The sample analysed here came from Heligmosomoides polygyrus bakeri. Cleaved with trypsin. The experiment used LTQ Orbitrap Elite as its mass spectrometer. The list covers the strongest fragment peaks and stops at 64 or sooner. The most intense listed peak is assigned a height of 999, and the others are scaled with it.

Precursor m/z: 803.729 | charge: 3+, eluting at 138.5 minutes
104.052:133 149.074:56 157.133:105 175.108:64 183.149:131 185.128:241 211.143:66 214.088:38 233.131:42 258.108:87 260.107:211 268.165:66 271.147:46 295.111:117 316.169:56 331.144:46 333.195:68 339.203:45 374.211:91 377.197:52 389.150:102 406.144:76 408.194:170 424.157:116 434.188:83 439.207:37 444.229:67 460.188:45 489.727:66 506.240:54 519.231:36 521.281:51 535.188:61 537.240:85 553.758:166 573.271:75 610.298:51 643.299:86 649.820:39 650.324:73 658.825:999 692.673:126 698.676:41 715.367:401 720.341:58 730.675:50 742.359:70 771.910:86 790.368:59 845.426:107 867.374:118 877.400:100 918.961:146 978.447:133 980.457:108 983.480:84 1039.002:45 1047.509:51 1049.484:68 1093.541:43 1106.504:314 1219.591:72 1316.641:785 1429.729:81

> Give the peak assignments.
377.197 = y(3) +AMR; 506.240 = y(4) +E; 643.299 = y(5) +H; 790.368 = y(6) +F; 877.400 = y(7) +S; 439.207 = y(7)(2+); 978.447 = y(8) +T; 489.727 = y(8)(2+); 1049.484 = y(9) +A; 1106.504 = y(10) +G; 553.758 = y(10)(2+); 1219.591 = y(11) +I; 610.298 = y(11)(2+); 1316.641 = y(12) +P; 658.825 = y(12)(2+); 1429.729 = y(13) +L; 715.367 = y(13)(2+); 771.910 = y(14)(2+) +I; 845.426 = y(15)(2+) +M[+15.9949]; 918.961 = y(16)(2+) +F; 983.480 = y(17)(2+) +E; 1047.509 = y(18)(2+) +Q; 698.676 = y(18)(3+); 742.359 = y(19)(3+) +M; 185.128 = b(2) +LA; 316.169 = b(3) +M; 444.229 = b(4) +Q; 573.271 = b(5) +E; 720.341 = b(6) +F; 867.374 = b(7) +M[+15.9949]; 980.457 = b(8) +I; 1093.541 = b(9) +L; 649.820 = y(12)-H2O(2+); 1039.002 = y(18)-NH3(2+); 157.133 = a(2); 183.149 = int. LP-CO; 211.143 = int. LP; 258.108 = int. QE; 260.107 = int. MQ; 268.165 = int. PIG; 295.111 = int. FM[+15.9949]; 331.144 = int. AMQ; 339.203 = int. PIGA; 374.211 = int. M[+15.9949]IL; 389.150 = int. MQE; 406.144 = int. EFM[+15.9949]-H2O; 408.194 = int. FM[+15.9949]I; 424.157 = int. EFM[+15.9949]; 460.188 = int. AMQE; 521.281 = int. FM[+15.9949]IL; 537.240 = int. EFM[+15.9949]I; 104.052 = imm(M)

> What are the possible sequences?
LAMQEFM[+15.9949]ILPIGATSFHEAMR (0.99)